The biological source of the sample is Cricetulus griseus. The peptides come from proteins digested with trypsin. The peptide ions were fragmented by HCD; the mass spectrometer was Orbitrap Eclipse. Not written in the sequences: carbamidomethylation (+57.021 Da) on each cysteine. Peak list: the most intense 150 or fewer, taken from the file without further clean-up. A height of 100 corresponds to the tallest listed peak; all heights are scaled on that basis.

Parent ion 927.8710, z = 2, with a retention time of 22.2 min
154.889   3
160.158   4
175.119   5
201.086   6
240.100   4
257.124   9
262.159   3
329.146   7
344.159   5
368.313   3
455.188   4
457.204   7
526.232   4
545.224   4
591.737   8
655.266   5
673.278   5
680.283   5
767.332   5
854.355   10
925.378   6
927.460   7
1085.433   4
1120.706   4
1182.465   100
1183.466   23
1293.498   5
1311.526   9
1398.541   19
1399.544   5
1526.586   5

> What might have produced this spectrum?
{"AEQQSEPCASSSSESDR": "99%"}

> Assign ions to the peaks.
y11 1182.465, y11 isotope 1183.466, y13 1398.541, y8 854.355, y12 1311.526, QQ internal 257.124, y11++ 591.737, b3 329.146, b4 457.204, b2 201.086, y9 925.378, b6-H2O 655.266, y13 isotope 1399.544, y1 175.119, y14 1526.586, b6 673.278, y6 680.283, y12-H2O 1293.498, b5-H2O 526.232, y10 1085.433

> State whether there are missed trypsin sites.
No missed cleavages.

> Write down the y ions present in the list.
y1, y6, y8, y9, y10, y11, y12, y13 and y14.

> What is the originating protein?
Putative E3 ubiquitin-protein ligase UBR7 (Ubr7, A0A8C2MUI9), residues 253 to 269; number of other genes with the same peptide: 1.

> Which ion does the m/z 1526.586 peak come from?
The ion observed at m/z 1526.586 is y14. It represents the last 14 residues (QSEPCASSSSESDR), charge 1+.